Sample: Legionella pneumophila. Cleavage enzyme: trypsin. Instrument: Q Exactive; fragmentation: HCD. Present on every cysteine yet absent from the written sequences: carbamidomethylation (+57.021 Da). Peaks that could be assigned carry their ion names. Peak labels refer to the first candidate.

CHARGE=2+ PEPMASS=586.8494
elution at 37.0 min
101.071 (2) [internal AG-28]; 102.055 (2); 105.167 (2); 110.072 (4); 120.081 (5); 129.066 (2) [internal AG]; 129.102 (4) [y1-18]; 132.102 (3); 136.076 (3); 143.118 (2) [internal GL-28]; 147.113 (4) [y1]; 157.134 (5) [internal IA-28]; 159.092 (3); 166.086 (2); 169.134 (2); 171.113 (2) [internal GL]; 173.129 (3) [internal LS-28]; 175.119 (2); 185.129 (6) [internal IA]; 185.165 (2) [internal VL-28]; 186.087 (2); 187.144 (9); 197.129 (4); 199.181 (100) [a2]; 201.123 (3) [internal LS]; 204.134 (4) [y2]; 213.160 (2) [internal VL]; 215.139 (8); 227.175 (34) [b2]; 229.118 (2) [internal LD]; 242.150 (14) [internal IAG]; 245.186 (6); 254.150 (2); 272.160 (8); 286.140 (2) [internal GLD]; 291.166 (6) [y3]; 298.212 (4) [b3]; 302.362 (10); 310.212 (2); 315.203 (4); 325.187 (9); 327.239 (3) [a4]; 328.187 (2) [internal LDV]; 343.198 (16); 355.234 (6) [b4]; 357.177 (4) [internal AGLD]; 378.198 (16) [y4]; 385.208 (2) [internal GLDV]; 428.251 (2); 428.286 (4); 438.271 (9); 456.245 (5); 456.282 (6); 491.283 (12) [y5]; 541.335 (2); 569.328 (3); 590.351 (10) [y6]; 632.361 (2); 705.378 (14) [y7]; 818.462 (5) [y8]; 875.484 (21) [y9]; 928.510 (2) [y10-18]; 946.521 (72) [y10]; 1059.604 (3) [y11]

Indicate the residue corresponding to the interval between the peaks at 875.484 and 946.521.
The distance between the peaks is 71.037, which fits the residue mass of alanine (A), 71.037.

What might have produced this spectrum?
1. LIAGLDVLSSGK: 99%

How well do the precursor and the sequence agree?
Compared with the calculated m/z (586.8479), the error amounts to +2.6 ppm.

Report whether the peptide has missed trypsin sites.
No missed cleavages.